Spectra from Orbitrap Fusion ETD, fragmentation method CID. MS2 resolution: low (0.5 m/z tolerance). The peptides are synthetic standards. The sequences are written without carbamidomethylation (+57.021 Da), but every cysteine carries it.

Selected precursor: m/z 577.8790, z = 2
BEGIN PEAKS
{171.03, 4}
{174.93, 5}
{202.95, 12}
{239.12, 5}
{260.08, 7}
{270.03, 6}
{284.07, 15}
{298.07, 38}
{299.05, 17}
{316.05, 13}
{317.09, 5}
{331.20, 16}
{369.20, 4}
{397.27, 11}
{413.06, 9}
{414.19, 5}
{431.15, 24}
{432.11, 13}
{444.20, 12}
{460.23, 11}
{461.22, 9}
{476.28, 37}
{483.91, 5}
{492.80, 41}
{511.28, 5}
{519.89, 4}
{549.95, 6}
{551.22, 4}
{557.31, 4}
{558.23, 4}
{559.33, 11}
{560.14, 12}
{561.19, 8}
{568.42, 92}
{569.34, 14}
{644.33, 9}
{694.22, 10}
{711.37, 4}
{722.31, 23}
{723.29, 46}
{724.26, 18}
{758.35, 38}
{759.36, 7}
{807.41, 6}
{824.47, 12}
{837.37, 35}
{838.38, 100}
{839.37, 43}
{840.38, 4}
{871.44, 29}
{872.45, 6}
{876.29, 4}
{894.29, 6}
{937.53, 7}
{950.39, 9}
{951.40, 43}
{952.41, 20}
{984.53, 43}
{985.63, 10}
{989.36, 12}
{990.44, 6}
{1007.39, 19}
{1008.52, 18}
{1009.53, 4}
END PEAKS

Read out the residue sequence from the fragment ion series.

Since the precursor at m/z 577.8790 has charge 2+, its neutral mass is 1153.743 Da.

y series from the C-terminal end, starting value H2O + H+ (19.018):
y 331.20: +312.18 = perhaps R + R
y 444.20: +113.00 = L/I
y 557.31: +113.11 = L/I
y 644.33: +87.02 = S
y 758.35: +114.02 = N
y 871.44: +113.09 = L/I
y 984.53: +113.09 = L/I
Subtract the last y ion from the whole peptide (MH+): 170.22 = a gap (could be A + V, or G + L/I, in either order)

b ions: N-terminus first, starting mass one proton (1.007):
b2 171.03: +170.02 = a gap (could be A + V, or G + L/I, in either order)
b3 284.07: +113.04 = L/I
b4 397.27: +113.20 = L/I
b5 511.28: +114.01 = N
b7 711.37: +200.09 = a gap (could be A + E, or L/I + S, or T + V, in either order)
b8 824.47: +113.10 = L/I
b9 937.53: +113.06 = L/I
Final b -> MH+ less water: 199.21 = a gap (could be A + K/Q, in either order)

Combined: [gap 170.02]LLNSLLL[gap 199.21]. These steps give only the mass of each gap. L = Leu or Ile.

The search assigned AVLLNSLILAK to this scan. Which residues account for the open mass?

The gap of 170.02 is AV, calculated 170.106.
The gap of 199.21 is AK, calculated 199.132.
The whole peptide comes to 1153.743 Da, against 1153.743 measured.

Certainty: almost certain
Annotation: 171.03 -> b2 | 284.07 -> b3 | 331.20 -> y3 | 369.20 -> a4 | 397.27 -> b4 | 444.20 -> y4 | 492.80 -> y9^2 | 511.28 -> b5 | 557.31 -> y5 | 568.42 -> precursor-18^2 | 644.33 -> y6 | 694.22 -> b7-17 | 711.37 -> b7 | 758.35 -> y7 | 759.36 -> y7 iso1 | 807.41 -> b8-17 | 824.47 -> b8 | 871.44 -> y8 | 872.45 -> y8 iso1 | 937.53 -> b9 | 984.53 -> y9 | 985.63 -> y9 iso1